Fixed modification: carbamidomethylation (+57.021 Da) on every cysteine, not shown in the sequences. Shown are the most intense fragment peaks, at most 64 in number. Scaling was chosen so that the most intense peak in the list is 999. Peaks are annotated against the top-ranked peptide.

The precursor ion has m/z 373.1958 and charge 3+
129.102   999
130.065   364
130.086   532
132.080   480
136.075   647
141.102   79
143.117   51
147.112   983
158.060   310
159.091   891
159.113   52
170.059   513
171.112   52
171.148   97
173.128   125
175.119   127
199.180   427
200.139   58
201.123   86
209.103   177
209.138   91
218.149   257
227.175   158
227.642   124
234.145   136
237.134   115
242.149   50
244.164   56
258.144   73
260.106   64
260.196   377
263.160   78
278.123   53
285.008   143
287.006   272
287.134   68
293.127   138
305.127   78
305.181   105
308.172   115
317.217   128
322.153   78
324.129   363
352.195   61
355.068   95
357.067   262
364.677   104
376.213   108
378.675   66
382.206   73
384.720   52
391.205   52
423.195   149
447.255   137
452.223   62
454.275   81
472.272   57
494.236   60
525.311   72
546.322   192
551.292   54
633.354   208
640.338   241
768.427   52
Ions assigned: 129.102 y1-H2O, 130.086 y1-NH3, 136.075 immonium Y, 147.112 y1, 159.091 immonium W, 159.113 y3^2, 200.139 y2-H2O, 201.123 y2-NH3, 218.149 y2, 227.642 y4^2, 263.160 y5^2, 308.172 internal AHV, 317.217 y3, 322.153 a2, 324.129 internal DAH, 376.213 y7-NH3^2, 384.720 y7^2, 423.195 internal DAHV, 452.223 internal KDAH, 454.275 y4, 525.311 y5, 640.338 y6, 768.427 y7
Best match: WYKDAHVAK (almost certain, 99%)
Modified residues: none | Elemental formula: C53H76N14O13 | Calculated mass: 1116.5716 Da | Cleavages seen: 7 of 8 | Protein match: eIF5-mimic protein 2 (Bzw1, Q9CQC6) | Position in protein: 380-388

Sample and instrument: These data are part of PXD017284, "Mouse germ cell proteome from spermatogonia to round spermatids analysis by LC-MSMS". Sample organism: Mus musculus. Sample conditions: material: male germ cells; fraction: fraction 3. Digested with trypsin. Spectra were recorded on Q Exactive HF using HCD fragmentation.